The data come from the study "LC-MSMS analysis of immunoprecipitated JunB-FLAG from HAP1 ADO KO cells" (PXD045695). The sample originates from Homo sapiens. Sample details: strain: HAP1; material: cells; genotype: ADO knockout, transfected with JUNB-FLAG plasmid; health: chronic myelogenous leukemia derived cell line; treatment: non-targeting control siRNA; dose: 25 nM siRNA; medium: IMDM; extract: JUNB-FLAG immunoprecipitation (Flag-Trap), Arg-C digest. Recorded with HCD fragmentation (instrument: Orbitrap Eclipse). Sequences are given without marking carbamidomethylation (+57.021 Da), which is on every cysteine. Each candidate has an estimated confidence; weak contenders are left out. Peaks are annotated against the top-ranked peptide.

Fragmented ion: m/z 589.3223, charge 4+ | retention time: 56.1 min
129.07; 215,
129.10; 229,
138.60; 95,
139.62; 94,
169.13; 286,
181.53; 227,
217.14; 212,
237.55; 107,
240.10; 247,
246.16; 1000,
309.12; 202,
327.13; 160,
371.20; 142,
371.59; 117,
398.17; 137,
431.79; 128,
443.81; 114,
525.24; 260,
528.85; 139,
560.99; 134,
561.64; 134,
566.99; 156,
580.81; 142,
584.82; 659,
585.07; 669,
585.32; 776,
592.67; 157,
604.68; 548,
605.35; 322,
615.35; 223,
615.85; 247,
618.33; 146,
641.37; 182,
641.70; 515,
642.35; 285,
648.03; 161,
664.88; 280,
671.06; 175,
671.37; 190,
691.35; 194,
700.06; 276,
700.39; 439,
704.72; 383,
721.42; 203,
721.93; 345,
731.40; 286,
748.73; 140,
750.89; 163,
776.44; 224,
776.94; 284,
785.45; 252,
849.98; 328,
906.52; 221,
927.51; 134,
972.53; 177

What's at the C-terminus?
Arginine, i.e. R.

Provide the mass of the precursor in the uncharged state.
Result 2353.260 Da; calc: (m/z − 1.00728) × 4.

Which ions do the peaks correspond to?
240.10 [b2-NH3]; 246.16 [y2]; 327.13 [b3-NH3]; 371.20 [int(QLE)]; 398.17 [b4-NH3]; 525.24 [b5-H2O]; 566.99 [y14+++]; 584.82 [p-H2O++++]; 585.07 [p-NH3++++]; 585.32 [p-NH3++++ isotope]; 604.68 [y15+++]; 615.35 [y10++]; 615.85 [y10++ isotope]; 618.33 [y5]; 664.88 [y11++]; 671.06 [y17+++]; 700.06 [y18+++]; 721.42 [y12++]; 721.93 [y12++ isotope]; 731.40 [y6]; 776.44 [y13-H2O++]; 776.94 [y13-NH3++]; 785.45 [y13++]; 849.98 [y14++]; 906.52 [y15++]; 972.53 [y8]

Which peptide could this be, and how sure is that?
QQSAQLEQLVKELQLKEDAR (99%)

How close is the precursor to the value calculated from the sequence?
We calculate m/z 589.3223, so the error is 0.0 ppm.

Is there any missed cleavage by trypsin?
Missed cleavage count: 2; located after K11 and K16.